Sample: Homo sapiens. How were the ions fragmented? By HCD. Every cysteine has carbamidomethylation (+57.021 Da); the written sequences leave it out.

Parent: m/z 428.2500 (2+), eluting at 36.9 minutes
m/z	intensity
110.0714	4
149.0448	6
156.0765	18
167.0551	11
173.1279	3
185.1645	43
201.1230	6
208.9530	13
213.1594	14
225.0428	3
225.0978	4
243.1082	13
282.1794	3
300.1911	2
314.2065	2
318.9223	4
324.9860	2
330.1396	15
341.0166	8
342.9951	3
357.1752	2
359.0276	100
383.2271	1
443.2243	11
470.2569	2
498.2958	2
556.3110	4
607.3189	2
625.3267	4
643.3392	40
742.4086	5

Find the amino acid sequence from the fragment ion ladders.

The 2+ precursor at m/z 428.2500 corresponds to a neutral mass of 854.485 Da.

The y ladder begins at 19.018 (water plus a proton) and is read from the C-terminus:
y1 156.0765: +137.0587 = H
y2 243.1082: +87.0317 = S
y3 330.1396: +87.0314 = S
y4 443.2243: +113.0847 = L/I
y5 556.3110: +113.0867 = L/I
y6 643.3392: +87.0282 = S
y7 742.4086: +99.0694 = V
MH+ minus the last y ion: 113.08 = L/I

From the N-terminus, the b series, with one proton (1.007) as its origin:
b2 213.1594: +212.1521 = possibly L/I + V (order not shown)
b3 300.1911: +87.0317 = S

With a calculated mass of 854.486 Da, IVSLLSSH is the matched peptide. Telling L from I takes more than these masses.

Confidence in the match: near certain
Ions assigned:
110.0714	immonium H
156.0765	y1
173.1279	internal SL-CO
185.1645	a2
201.1230	internal SL
213.1594	b2
225.0978	y2-H2O
243.1082	y2
282.1794	b3-H2O
300.1911	b3
314.2065	internal SLL
330.1396	y3
443.2243	y4
556.3110	y5
625.3267	y6-H2O
643.3392	y6
742.4086	y7